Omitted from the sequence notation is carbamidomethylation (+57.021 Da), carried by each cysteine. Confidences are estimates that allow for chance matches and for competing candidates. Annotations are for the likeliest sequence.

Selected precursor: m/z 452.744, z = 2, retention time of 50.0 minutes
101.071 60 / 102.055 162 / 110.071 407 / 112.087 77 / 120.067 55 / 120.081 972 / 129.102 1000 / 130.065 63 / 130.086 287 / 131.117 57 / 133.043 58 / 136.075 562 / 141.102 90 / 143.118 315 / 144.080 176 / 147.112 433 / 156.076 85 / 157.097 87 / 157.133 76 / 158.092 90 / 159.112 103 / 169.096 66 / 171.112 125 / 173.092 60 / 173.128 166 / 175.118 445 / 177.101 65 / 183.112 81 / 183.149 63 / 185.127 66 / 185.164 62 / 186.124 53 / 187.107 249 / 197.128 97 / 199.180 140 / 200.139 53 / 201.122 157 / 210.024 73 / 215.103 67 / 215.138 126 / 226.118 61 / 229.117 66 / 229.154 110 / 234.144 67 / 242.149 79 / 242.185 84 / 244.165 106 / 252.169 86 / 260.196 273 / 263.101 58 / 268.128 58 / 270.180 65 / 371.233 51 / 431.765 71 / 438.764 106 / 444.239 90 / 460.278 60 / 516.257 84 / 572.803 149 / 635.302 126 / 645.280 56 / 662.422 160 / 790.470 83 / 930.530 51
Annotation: 147.11 y1 +K, 260.20 y2 +L, 635.30 y5 +EMD, 157.10 b1 +[Formyl]-K, 270.18 b2 +L, 645.28 b5 +EMD, 130.09 y1-NH3, 252.17 b2-H2O, 129.10 a1, 242.19 a2, 102.06 imm(E)
Peptide: [Formyl]-KLEMDLK - 75%; alternatively K[Formyl]LEMDLK - 15%
Source protein: Myosin-9 (MYH9, P35579)
Residues: 1614-1620
Organism: Homo sapiens
Observed mass: 903.473 Da

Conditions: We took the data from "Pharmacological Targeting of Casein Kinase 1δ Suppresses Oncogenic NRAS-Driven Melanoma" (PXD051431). In terms of species, the sample is from Homo sapiens. Sample details: material: cells; treatment: bait: FLAG-S-USP46; extract: tandem affinity purification (anti-FLAG then S-protein). enzyme=trypsin. The measurements used Q Exactive as the mass spectrometer and HCD for fragmentation.